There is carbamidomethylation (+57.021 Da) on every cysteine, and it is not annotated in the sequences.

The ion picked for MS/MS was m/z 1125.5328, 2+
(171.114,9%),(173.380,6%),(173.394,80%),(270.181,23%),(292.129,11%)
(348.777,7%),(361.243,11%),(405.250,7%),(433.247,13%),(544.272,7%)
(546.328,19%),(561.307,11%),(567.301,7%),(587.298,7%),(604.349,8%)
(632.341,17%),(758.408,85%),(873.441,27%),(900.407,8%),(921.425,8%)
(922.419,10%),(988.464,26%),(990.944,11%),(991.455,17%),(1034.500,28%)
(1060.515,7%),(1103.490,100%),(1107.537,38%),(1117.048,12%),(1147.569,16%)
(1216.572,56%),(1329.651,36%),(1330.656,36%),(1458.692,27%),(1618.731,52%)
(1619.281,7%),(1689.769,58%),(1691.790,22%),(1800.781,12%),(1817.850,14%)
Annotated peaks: 361.243 is y3 +LTK; 546.328 is y5 +GQ; 758.408 is y7 +PD; 873.441 is y8 +D; 988.464 is y9 +D; 1103.490 is y10 +D; 1216.572 is y11 +I; 1329.651 is y12 +L; 1458.692 is y13 +Q[Deamidated]; 1618.731 is y14 +C; 1689.769 is y15 +A; 1817.850 is y16 +Q; 990.944 is y17^2+ +Y; 171.114 is b2 +GL; 270.181 is b3 +V; 433.247 is b4 +Y; 561.307 is b5 +Q; 632.341 is b6 +A; 921.425 is b8 +CQ[Deamidated]; 1034.500 is b9 +L; 1147.569 is b10 +I; 1800.781 is y16-NH3; 900.407 is y16-H2O^2+; 544.272 is b5-NH3; 405.250 is a4; 604.349 is a6; 292.129 is int. YQ; 991.455 is y17^2+ isotope; 1330.656 is y12 isotope
ID: GLVYQACQ[Deamidated]LIDDDPDGQLTK [confident, 99%]
Modifications: deamidation on Q8
Error: -0.5 ppm
Bond coverage: 14 of 19
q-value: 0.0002
Protein match: Acyl-CoA dehydrogenase (acdA3, A0A0D8FWK1)
Location: 316-335
Neutral mass: 2249.051 Da
Residues the ladder does not order: G1-L2, P14-D15, G16-Q17, L18-K20

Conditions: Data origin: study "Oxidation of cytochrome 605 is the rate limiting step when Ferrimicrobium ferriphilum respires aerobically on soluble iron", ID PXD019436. The specimen is from Ferrimicrobium acidiphilum DSM 19497. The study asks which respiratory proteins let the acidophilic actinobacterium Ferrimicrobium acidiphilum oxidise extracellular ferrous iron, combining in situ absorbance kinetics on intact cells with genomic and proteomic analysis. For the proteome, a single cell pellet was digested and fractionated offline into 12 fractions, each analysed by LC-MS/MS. Sample conditions: run type: fraction series; strain: DSM 19497; material: cells; fraction: basic reverse phase fraction 06. Cleavage enzyme: trypsin. The instrument was Orbitrap Fusion, and the fragmentation method was HCD.